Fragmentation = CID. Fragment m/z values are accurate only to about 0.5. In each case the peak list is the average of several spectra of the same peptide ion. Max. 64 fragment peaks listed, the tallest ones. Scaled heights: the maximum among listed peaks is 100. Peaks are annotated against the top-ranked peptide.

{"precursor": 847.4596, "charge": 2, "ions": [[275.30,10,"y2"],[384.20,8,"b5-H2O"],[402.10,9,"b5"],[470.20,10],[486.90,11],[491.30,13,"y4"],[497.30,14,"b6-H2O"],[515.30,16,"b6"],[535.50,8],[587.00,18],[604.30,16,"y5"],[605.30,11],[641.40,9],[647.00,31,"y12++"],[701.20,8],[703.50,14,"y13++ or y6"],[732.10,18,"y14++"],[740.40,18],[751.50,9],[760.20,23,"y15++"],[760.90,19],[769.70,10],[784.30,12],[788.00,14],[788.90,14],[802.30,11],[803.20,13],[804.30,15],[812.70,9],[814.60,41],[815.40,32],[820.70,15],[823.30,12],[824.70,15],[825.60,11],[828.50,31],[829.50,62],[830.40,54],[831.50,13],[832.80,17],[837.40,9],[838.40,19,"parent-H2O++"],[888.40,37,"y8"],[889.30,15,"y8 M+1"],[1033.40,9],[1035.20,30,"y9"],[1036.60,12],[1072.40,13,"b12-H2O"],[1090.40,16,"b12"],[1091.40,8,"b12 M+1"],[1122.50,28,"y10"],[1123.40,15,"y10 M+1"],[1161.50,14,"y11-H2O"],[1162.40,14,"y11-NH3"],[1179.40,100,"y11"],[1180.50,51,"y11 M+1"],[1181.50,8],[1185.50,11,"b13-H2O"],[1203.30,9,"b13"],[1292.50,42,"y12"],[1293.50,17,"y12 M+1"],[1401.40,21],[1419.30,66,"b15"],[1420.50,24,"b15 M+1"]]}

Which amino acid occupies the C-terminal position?
K (lysine).

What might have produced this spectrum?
{"SSGGLLGSFGQVLTDKK": "very high, 99%"}

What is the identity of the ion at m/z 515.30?
m/z 515.30 is identified as b6, representing the first 6 residues (SSGGLL), charge 1+.

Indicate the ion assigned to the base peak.
m/z 1179.40 is identified as y11, representing the last 11 residues (GSFGQVLTDKK), charge 1+.

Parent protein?
SRP-independent targeting protein 3 homolog (pho88, O42940), residues 165 to 181.

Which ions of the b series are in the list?
b5, b6, b12, b13 and b15.